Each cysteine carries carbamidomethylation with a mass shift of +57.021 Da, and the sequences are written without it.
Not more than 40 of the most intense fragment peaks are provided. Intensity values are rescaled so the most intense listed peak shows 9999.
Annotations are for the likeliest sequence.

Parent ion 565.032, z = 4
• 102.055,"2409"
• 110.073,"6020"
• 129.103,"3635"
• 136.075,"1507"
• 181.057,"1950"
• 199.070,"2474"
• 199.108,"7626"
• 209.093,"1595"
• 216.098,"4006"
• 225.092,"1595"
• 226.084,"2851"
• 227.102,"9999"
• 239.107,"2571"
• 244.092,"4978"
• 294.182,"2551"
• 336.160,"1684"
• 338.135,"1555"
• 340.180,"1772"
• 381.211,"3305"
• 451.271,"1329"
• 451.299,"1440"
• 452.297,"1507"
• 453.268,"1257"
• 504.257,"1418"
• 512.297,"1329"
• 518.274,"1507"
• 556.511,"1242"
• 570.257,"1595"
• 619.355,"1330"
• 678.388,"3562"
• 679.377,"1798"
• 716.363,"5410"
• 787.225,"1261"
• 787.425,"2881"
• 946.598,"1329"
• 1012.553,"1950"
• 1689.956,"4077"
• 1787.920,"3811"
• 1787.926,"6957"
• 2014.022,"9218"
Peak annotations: 294.182 [y2 +FK] | 381.211 [y3 +S] | 518.274 [y4 +H] | 716.363 [y6 +PT] | 787.425 [y7 +A] | 1012.553 [y9 +PK] | 1787.920 [y15] | 2014.022 [y17 +PE] | 504.257 [y17(4+)] | 244.092 [b2 +NE] | 129.103 [y1-18] | 619.355 [y11-98(2+)] | 1689.956 [y15-98] | 226.084 [b2-18] | 216.098 [a2] | 199.108 [internal PT] | 209.093 [internal EP-18] | 227.102 [internal EP] | 453.268 [internal PEII] | 102.055 [imm(E)] | 110.073 [imm(H)]
Peptide: NEPEPEIIRS[Phospho]PKAPTHSFK
Estimated confidence: confident, 99%
Competing matches: n/a
Mods: phosphorylation on S10 | Chemical formula: C97H154N27O33P | Calculated monoisotopic mass: 2256.0940 Da

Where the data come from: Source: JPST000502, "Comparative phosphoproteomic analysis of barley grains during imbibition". Experimental condition: organism: Hordeum vulgare; strain: Golden Promise; material: embryo; extract: phosphopeptide enrichment (HAMMOC, titania). The peptides result from digestion with trypsin. The experiment used TripleTOF 5600 as its mass spectrometer.